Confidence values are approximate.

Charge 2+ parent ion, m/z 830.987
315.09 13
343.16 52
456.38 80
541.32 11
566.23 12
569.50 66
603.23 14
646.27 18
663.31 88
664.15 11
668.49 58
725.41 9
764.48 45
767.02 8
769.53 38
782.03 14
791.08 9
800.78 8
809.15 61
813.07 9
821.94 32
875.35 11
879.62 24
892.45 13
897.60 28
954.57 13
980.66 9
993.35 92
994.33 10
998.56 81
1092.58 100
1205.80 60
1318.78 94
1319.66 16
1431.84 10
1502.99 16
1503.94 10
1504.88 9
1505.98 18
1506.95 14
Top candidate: (+229.16)-ILIVTQTPPYMR, 99%
PTMs: a TMT 6/10/11-plex tag on the N-terminus
Calculated monoisotopic mass: 1659.9585 Da
Intensity explained: 84%
Cleavages seen: 8 of 11
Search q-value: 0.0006
Protein match: La-related protein 1 (Larp1, Q6ZQ58)
Residues: 620-631
Order taken from the database: P9-R12
Fragment annotation: 315.09 -> a1, 343.16 -> b1, 456.38 -> b2, 541.32 -> a3, 566.23 -> y4, 569.50 -> b3, 603.23 -> y10^2+, 646.27 -> y5-NH3, 663.31 -> y5, 664.15 -> y5 M+1, 668.49 -> b4, 764.48 -> y6, 769.53 -> b5, 821.94 -> parent-H2O^2+, 875.35 -> y7-NH3, 879.62 -> b6-H2O, 892.45 -> y7, 897.60 -> b6, 980.66 -> b7-H2O, 993.35 -> y8, 994.33 -> y8 M+1, 998.56 -> b7, 1092.58 -> y9, 1205.80 -> y10, 1318.78 -> y11, 1319.66 -> y11 M+1

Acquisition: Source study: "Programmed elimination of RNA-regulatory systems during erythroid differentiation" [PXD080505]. Species listed for the study: Homo sapiens and Mus musculus. Sorted reticulocytes lysed in urea, reduced/alkylated, chloroform-methanol precipitated, Trypsin/LysC digested, TMT labeled, pooled, basic pH reversed-phase fractionated (12 fractions), nanoLC on Accucore C18, Orbitrap Lumos/Ascend with FAIMS in SPS-MS3 mode. Experimental condition: material: sorted blood reticulocytes; method: TMT multiplexed, SPS-MS3 with FAIMS; fraction: BPRP fraction 12. Digestion enzyme: trypsin. The fragments were produced by CID. The fragment scans are low resolution (about ±0.5 m/z).